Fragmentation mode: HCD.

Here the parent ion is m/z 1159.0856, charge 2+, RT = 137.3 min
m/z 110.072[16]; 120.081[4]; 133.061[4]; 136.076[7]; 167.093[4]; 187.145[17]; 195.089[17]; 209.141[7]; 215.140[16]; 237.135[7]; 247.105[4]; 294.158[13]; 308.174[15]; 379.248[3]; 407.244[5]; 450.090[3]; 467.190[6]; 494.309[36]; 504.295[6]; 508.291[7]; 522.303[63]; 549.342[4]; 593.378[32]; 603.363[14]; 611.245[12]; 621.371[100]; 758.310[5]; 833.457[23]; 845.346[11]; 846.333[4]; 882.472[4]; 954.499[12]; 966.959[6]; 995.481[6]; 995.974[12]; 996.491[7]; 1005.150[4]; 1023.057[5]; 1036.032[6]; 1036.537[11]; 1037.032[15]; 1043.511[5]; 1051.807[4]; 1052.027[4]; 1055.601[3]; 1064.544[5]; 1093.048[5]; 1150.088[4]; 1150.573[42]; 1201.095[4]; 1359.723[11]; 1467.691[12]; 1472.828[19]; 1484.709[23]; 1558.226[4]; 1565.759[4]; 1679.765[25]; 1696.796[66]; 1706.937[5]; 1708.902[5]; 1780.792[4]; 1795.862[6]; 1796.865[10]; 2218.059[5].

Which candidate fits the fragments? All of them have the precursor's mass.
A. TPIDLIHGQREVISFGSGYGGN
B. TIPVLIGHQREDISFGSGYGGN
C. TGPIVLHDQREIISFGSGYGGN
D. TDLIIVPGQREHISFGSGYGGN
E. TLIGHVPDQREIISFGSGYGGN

Answer: E
The b and y ion matches total 14 for A, 16 for B, 16 for C, 14 for D and 24 for E.

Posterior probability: 99%
Fragment ions:
y1 133.061
y3 247.105
y5 467.190
y7 611.245
y8 758.310
y9 845.346
y14 1484.709
y16 1696.796
y17 1795.862
y18++ 966.959
y19++ 995.481
y20++ 1052.027
b2 215.140
b5 522.303
b6 621.371
b8 833.457
b12 1359.723
b13 1472.828
b15 1706.937
b16++ 882.472
b18++ 954.499
b19++ 1036.032
b20++ 1064.544
b21++ 1093.048
y14-NH3 1467.691
y16-NH3 1679.765
y20-NH3++ 1043.511
b5-H2O 504.295
b6-H2O 603.363
a2 187.145
a5 494.309
a6 593.378
parent-H2O++ 1150.088
parent-NH3++ 1150.573
GH-CO internal 167.093
GH internal 195.089
HV-CO internal 209.141
HV internal 237.135
GHV internal 294.158
IGH internal 308.174
IGHV internal 407.244
imm. H 110.072
imm. F 120.081
imm. Y 136.076
y19++ M+1 995.974
b19++ M+1 1036.537
b19++ M+2 1037.032
y17 M+1 1796.865